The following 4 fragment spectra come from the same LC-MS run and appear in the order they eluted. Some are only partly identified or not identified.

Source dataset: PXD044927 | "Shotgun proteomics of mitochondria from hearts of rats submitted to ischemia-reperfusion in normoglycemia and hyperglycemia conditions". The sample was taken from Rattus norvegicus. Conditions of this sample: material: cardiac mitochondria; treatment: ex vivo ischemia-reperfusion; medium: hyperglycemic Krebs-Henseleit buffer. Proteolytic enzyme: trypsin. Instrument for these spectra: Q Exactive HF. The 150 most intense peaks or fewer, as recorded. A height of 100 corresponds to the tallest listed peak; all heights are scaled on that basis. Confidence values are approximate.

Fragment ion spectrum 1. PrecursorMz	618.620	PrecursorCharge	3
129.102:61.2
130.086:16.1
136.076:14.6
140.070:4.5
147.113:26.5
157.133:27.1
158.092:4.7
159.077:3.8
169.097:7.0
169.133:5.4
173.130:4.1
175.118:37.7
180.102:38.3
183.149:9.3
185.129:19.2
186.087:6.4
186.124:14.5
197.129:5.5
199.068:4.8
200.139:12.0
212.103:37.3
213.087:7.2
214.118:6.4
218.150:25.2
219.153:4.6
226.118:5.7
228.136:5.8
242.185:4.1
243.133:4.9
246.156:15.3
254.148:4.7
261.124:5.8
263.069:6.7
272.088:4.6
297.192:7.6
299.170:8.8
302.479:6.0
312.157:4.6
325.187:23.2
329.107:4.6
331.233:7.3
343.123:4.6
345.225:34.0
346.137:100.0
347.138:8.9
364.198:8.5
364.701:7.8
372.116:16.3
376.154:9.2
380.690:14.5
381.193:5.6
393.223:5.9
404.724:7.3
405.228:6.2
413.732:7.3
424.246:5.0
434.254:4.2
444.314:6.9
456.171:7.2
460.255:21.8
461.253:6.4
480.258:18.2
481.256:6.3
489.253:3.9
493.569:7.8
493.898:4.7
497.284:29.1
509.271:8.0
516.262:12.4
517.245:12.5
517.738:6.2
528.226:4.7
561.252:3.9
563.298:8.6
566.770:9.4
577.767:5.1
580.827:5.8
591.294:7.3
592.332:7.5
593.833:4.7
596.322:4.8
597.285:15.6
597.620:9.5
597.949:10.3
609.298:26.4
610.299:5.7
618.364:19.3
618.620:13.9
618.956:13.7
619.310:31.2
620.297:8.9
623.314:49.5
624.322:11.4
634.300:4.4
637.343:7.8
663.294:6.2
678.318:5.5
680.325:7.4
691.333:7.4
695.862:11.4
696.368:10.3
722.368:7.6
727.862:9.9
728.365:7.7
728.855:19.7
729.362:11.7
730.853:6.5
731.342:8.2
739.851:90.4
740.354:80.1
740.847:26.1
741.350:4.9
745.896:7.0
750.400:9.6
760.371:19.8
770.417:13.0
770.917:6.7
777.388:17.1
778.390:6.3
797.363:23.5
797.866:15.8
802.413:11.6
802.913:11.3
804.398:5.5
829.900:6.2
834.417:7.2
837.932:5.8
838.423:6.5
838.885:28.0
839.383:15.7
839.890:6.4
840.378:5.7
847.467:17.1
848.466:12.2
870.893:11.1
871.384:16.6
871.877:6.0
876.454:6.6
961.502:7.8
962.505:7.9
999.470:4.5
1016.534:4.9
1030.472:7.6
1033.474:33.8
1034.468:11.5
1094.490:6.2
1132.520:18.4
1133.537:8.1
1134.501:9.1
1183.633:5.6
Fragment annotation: 136.076 -> Y immonium | 158.092 -> y1-NH3 | 175.118 -> y1 | 197.129 -> b2-CH4SO | 246.156 -> y2 | 261.124 -> b2 | 312.157 -> y5^2+ | 325.187 -> internal-PNI | 345.225 -> y3 | 380.690 -> y6^2+ | 381.193 -> y6^2+ isotope | 460.255 -> y4 | 517.245 -> y9^2+ | 566.770 -> y10^2+ | 597.285 -> prec-CH4SO^3+ | 597.620 -> prec-CH4SO^3+ isotope | 597.949 -> prec-CH4SO^3+ 2nd isotope | 618.620 -> prec^3+ | 618.956 -> prec^3+ isotope | 623.314 -> y5 | 624.322 -> y5 isotope | 680.325 -> y12^2+ | 728.855 -> y13^2+ | 729.362 -> y13^2+ isotope | 760.371 -> y6 | 797.363 -> y14^2+ | 797.866 -> y14^2+ isotope | 838.885 -> y15-CH4SO^2+ | 839.383 -> y15-CH4SO^2+ isotope | 839.890 -> y15-CH4SO^2+ 2nd isotope | 870.893 -> y15^2+ | 1033.474 -> y9 | 1094.490 -> b10 | 1132.520 -> y10
Proposed peptide: IM(ox)DPNIVGSEHYDVAR and a sodium ion in place of a proton (+21.982 Da), position not fixed by the fragments, 0.90

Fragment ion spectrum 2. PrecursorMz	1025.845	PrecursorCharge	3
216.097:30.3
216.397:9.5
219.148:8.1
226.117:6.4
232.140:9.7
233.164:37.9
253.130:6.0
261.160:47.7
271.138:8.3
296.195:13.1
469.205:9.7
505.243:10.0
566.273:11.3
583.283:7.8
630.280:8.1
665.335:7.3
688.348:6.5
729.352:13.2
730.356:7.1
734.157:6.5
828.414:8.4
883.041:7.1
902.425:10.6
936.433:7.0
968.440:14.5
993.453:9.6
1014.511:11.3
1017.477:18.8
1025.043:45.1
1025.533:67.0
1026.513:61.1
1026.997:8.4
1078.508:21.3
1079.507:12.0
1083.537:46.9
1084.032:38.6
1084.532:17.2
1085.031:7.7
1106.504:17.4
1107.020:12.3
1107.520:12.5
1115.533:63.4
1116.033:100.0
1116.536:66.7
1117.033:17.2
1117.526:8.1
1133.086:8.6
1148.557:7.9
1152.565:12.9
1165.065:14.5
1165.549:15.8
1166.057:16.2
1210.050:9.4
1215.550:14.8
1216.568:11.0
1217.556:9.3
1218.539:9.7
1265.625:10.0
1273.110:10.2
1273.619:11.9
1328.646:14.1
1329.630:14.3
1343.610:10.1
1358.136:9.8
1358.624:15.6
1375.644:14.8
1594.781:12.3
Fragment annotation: 232.140 -> y2 | 233.164 -> a2 | 261.160 -> b2 | 271.138 -> internal-VGN | 296.195 -> internal-VPV | 630.280 -> y5 | 729.352 -> y6 | 730.356 -> y6 isotope | 828.414 -> y7 | 1014.511 -> y9-CH4SO | 1017.477 -> y17^2+ | 1078.508 -> y9 | 1079.507 -> y9 isotope | 1083.537 -> y19-CH4SO^2+ | 1084.032 -> y19-CH4SO^2+ isotope | 1084.532 -> y19-CH4SO^2+ 2nd isotope | 1085.031 -> y19-CH4SO^2+ 3rd isotope | 1107.020 -> y19-NH3^2+ | 1107.520 -> y19-NH3^2+ isotope | 1115.533 -> y19^2+ | 1116.033 -> y19^2+ isotope | 1116.536 -> y19^2+ 2nd isotope | 1117.033 -> y19^2+ 3rd isotope | 1165.065 -> y20^2+ | 1215.550 -> y10 | 1328.646 -> y11 | 1329.630 -> y23^2+ | 1358.136 -> y24^2+
Proposed peptide: IFVGNSQVPVVFENTDLHSYVVM(ox)NHGR isolated at M+1, 0.95
Formula: C137H208N38O41S

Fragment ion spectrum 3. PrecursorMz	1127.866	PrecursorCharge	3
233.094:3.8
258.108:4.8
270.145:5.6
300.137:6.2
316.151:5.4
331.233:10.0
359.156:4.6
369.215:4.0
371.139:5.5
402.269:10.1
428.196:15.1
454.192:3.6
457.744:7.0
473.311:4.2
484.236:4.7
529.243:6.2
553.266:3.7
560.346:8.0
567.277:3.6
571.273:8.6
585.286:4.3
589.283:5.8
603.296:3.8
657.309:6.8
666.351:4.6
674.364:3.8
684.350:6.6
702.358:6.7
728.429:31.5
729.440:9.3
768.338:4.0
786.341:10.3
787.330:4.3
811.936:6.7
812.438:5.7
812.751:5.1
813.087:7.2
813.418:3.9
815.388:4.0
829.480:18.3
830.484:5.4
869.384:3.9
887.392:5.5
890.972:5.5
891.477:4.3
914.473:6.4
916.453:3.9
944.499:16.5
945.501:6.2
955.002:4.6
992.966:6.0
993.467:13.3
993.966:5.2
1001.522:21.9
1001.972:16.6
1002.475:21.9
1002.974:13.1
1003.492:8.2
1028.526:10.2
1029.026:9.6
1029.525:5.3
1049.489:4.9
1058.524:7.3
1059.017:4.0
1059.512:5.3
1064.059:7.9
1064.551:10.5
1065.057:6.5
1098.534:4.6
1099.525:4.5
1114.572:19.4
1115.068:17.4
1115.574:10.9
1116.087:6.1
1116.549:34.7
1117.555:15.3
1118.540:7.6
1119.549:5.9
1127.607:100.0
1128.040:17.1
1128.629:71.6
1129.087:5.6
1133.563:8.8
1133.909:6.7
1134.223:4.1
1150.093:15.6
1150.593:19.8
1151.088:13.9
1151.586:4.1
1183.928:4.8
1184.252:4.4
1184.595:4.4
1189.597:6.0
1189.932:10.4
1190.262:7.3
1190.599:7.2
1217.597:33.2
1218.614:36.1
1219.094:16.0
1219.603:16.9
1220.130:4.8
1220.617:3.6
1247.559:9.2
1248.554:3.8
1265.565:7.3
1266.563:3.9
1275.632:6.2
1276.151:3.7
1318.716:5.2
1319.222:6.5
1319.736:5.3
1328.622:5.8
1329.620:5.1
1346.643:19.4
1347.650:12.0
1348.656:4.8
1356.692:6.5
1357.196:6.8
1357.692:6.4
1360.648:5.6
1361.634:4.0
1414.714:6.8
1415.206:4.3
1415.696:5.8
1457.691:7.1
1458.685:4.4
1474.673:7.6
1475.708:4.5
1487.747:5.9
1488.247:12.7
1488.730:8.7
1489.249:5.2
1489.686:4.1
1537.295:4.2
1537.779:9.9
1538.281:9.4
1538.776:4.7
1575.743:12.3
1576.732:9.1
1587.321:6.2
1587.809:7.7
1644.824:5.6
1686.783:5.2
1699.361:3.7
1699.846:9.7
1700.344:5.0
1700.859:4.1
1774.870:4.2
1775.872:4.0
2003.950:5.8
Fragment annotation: 233.094 -> internal-MT | 258.108 -> internal-QE | 270.145 -> b3-H2O | 300.137 -> internal-PMA | 316.151 -> internal-VSE | 331.233 -> y3 | 359.156 -> internal-TQE | 369.215 -> b4-H2O | 402.269 -> y4 | 428.196 -> internal-PMAQ | 473.311 -> y5 | 529.243 -> internal-PMAQT | 560.346 -> y6 | 585.286 -> b6-H2O | 603.296 -> b6 | 684.350 -> b7-H2O | 702.358 -> b7 | 728.429 -> y8 | 815.388 -> b8-H2O | 829.480 -> y9 | 830.484 -> y9 isotope | 916.453 -> b9-H2O | 944.499 -> y10 | 945.501 -> y10 isotope | 992.966 -> y20-H2O^2+ | 993.467 -> y20-NH3^2+ | 993.966 -> y20-NH3^2+ isotope | 1001.522 -> y11 | 1001.972 -> y20^2+ | 1002.475 -> y20^2+ isotope | 1002.974 -> y20^2+ 2nd isotope | 1049.489 -> b10 | 1058.524 -> y21^2+ | 1059.017 -> y21^2+ isotope | 1059.512 -> y21^2+ 2nd isotope | 1098.534 -> y12-H2O | 1116.549 -> y12 | 1117.555 -> y12 isotope | 1217.597 -> y13 | 1247.559 -> b12-H2O | 1248.554 -> b12-H2O isotope | 1265.565 -> b12 | 1266.563 -> b12 isotope | 1328.622 -> y14-H2O | 1329.620 -> y14-H2O isotope | 1346.643 -> y14 | 1347.650 -> y14 isotope | 1348.656 -> y14 2nd isotope | 1360.648 -> b13-H2O | 1457.691 -> b14-H2O | 1458.685 -> b14-H2O isotope | 1474.673 -> y15 | 1475.708 -> b14 | 1575.743 -> y16 | 1686.783 -> y17-NH3 | 1774.870 -> y18 | 1775.872 -> y18 isotope
Proposed peptide: ISSVSEVMTDSELPMAQTQETN(deam)GDTPASAALAK isolated at M+1, 0.90
Formula: C139H230N36O57S2

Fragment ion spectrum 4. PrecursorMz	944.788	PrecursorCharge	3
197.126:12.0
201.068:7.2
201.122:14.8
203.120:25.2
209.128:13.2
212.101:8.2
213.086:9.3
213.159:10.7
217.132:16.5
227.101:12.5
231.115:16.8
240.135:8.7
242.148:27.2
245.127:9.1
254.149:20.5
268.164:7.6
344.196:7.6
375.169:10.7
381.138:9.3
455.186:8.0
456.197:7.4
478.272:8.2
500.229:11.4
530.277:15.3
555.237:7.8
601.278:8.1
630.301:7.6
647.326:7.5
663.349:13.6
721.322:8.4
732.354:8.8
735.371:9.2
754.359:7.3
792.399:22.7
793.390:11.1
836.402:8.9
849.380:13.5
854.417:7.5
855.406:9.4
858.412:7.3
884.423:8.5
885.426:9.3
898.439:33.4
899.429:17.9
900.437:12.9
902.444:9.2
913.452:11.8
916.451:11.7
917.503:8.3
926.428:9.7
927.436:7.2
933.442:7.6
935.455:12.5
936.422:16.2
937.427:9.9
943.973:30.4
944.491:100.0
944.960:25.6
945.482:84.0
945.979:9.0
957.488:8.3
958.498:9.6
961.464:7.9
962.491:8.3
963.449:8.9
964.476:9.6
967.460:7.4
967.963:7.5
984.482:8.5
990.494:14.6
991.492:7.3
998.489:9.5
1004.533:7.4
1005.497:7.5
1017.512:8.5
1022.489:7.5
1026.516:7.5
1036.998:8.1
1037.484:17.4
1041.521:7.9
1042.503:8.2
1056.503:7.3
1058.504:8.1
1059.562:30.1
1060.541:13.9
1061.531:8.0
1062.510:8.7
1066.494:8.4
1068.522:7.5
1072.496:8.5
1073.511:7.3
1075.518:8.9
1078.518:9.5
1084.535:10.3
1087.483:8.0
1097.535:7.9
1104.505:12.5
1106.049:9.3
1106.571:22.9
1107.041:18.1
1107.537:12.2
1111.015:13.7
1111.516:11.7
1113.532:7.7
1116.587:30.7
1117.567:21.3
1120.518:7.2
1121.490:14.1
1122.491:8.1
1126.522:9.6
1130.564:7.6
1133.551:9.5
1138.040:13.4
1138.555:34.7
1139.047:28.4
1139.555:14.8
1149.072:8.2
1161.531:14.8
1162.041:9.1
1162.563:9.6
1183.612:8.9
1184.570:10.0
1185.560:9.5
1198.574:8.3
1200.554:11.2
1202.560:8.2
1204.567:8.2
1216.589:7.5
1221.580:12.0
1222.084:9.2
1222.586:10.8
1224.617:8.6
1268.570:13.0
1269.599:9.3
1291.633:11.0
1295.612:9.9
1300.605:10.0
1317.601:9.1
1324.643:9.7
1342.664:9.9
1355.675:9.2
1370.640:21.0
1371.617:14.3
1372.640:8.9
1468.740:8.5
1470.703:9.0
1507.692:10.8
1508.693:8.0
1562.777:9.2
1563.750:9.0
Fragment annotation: 242.148 -> b2 | 478.272 -> y4 | 530.277 -> y10^2+ | 663.349 -> y6 | 754.359 -> y13^2+ | 792.399 -> y7 | 962.491 -> y9 | 1022.489 -> b10-H2O | 1041.521 -> y10-H2O | 1059.562 -> y10 | 1097.535 -> b11 | 1116.587 -> y11 | 1507.692 -> y13 | 1508.693 -> y13 isotope
Proposed peptide: LQVEPAVDTSGVQ(deam)C(nem)YGPGIEGQGVFR, 0.50; LQVEPAVDTSGVQC(nem)YGPGIEGQGVFR isolated at M+1, 0.35